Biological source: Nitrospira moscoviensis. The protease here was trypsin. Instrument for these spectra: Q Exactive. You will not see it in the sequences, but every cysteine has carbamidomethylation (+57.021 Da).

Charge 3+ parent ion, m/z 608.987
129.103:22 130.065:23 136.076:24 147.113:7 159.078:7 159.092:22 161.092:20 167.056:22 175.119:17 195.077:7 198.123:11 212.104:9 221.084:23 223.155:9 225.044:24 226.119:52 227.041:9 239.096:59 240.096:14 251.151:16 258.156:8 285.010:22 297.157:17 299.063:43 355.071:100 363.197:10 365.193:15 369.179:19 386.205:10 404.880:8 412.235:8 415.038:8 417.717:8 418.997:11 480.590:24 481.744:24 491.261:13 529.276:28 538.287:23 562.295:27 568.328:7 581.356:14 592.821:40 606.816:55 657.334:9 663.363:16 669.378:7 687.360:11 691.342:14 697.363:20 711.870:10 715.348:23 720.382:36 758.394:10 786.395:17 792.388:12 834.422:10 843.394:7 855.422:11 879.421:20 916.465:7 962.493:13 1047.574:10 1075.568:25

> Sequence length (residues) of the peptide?
Residues: 17.

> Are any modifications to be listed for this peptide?
Modifications to report: none.

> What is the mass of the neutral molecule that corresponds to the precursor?
1823.939 Da. Working: subtract the proton mass 1.00728 from the m/z, then multiply by 3.

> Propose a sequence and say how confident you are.
1. RTPGVGEHQLHINPQAA (confidence 99%)

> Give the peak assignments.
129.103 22 ?
130.065 23 ?
136.076 24 ?
147.113 7 ?
159.078 7 ?
159.092 22 ?
161.092 20 y2
167.056 22 ?
175.119 17 ?
195.077 7 ?
198.123 11 ?
212.104 9 ?
221.084 23 ?
223.155 9 ?
225.044 24 ?
226.119 52 ?
227.041 9 ?
239.096 59 ?
240.096 14 ?
251.151 16 ?
258.156 8 b2
285.010 22 ?
297.157 17 internal-PQA
299.063 43 ?
355.071 100 ?
363.197 10 ?
365.193 15 internal-HIN
369.179 19 y4-NH3
386.205 10 y4
404.880 8 ?
412.235 8 b4
415.038 8 ?
417.717 8 b8(2+)
418.997 11 ?
480.590 24 ?
481.744 24 b9(2+)
491.261 13 ?
529.276 28 b10-H2O(2+)
538.287 23 b10(2+)
562.295 27 ?
568.328 7 b6
581.356 14 ?
592.821 40 ?
606.816 55 b11(2+)
657.334 9 ?
663.363 16 b12(2+)
669.378 7 ?
687.360 11 ?
691.342 14 ?
697.363 20 b7
711.870 10 b13-NH3(2+)
715.348 23 ?
720.382 36 b13(2+)
758.394 10 ?
786.395 17 ?
792.388 12 ?
834.422 10 b8
843.394 7 ?
855.422 11 ?
879.421 20 ?
916.465 7 ?
962.493 13 b9
1047.574 10 a10
1075.568 25 b10

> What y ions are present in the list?
y2 and y4.